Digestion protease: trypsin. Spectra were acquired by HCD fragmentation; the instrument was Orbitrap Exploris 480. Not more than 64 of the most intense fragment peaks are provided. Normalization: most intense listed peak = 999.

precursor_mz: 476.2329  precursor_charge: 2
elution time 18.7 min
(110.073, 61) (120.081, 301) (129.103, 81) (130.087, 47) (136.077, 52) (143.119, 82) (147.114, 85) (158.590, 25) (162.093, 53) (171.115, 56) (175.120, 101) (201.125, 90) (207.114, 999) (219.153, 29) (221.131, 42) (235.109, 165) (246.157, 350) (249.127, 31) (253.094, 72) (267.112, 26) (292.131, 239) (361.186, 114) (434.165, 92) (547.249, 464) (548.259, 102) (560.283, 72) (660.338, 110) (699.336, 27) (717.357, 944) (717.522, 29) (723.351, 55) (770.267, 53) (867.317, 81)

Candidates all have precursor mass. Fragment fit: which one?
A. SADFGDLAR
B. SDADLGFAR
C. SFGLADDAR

Answer C: SFGLADDAR. Tally of matched b and y ions: 2 for A, 2 for B and 8 for C.

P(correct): 99%
Marked peaks:
* 175.12 = y1
* 246.16 = y2
* 361.19 = y3
* 547.25 = y5
* 660.34 = y6
* 717.36 = y7
* 235.11 = b2
* 292.13 = b3
* 207.11 = a2
* 143.12 = GL-CO internal
* 171.12 = GL internal
* 120.08 = F immonium